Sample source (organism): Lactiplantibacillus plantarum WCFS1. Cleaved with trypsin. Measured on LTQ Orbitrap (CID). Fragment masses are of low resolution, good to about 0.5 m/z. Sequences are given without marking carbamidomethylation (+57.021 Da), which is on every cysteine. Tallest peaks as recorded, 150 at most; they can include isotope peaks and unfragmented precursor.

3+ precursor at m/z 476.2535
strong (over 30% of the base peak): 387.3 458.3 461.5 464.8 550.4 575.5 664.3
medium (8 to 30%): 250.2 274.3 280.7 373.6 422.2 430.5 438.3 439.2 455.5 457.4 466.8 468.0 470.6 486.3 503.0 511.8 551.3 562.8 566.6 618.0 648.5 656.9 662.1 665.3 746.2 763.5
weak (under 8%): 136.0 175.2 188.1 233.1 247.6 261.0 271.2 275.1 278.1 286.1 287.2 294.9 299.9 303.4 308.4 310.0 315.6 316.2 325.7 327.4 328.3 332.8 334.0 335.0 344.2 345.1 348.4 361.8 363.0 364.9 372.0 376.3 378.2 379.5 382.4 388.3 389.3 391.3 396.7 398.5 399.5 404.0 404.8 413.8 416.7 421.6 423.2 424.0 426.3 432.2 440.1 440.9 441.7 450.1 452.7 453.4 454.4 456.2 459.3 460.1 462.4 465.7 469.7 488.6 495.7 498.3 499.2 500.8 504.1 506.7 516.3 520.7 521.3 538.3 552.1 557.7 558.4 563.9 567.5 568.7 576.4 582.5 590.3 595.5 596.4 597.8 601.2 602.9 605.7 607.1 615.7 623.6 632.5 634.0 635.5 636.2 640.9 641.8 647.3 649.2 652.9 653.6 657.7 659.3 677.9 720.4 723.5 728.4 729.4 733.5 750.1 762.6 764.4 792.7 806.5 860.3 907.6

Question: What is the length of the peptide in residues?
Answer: The peptide has 11 residues.

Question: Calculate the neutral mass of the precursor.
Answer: Subtract 1.00728 from the m/z and multiply the result by 3: 1425.739 Da.

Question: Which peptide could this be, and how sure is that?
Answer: NYKNDKNYLVR (almost certain, 99%)

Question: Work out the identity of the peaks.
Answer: 175.2 -> y1; 250.2 -> a2; 274.3 -> y2; 278.1 -> b2; 387.3 -> y3; 388.3 -> y3 13C; 438.3 -> y10^3; 470.6 -> parent-H2O^3; 550.4 -> y4; 551.3 -> y4 13C; 566.6 -> y9-H2O^2; 575.5 -> y9^2; 618.0 -> b10-H2O^2; 656.9 -> y10^2; 664.3 -> y5; 665.3 -> y5 13C; 763.5 -> b6; 764.4 -> b6 13C; 907.6 -> y7

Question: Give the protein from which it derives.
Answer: Oligopeptide ABC transporter, substrate binding protein (oppA, F9UN51), residues 275 to 285.